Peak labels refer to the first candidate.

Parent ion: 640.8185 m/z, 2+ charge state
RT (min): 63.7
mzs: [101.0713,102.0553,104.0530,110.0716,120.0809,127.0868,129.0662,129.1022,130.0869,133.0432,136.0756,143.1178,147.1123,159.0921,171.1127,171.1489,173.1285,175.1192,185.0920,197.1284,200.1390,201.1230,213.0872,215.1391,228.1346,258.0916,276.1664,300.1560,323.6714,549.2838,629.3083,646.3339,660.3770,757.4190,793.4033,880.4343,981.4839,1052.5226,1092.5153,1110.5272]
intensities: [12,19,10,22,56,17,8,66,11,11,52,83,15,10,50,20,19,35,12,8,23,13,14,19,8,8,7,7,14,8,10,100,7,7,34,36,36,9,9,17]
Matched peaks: 175.12 [y1 +R]; 276.17 [y2 +T]; 549.28 [y4 +C(cam)L]; 646.33 [y5 +P]; 323.67 [y5++]; 793.40 [y6 +F]; 880.43 [y7 +S]; 981.48 [y8 +T]; 1110.53 [y9 +E]; 171.11 [b2 +GL]; 300.16 [b3 +E]; 629.31 [y5-NH3]; 1092.52 [y9-H2O]; 143.12 [a2]; 197.13 [int. LT-H2O]; 215.14 [int. LT]; 258.09 [int. PC(cam)]; 102.06 [immonium E]; 120.08 [immonium F]; 133.04 [immonium C(cam)]
Peptide: GLETSFPC(cam)LTR (firm, 99%)
Formula: C55H89N15O18S; Monoisotopic mass: 1279.6231 Da; Mass error: -0.5 ppm; Intensity explained: 62%; Measured neutral mass: 1279.622 Da; Order taken from the database: G1-L2, C8-L9

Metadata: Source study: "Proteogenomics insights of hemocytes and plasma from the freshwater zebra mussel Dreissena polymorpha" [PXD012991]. Taxonomy: Dreissena polymorpha. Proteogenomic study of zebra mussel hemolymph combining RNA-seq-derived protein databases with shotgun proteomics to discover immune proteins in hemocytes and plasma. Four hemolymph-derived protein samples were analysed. Peptides were generated by digestion with trypsin. The instrument used was Q Exactive.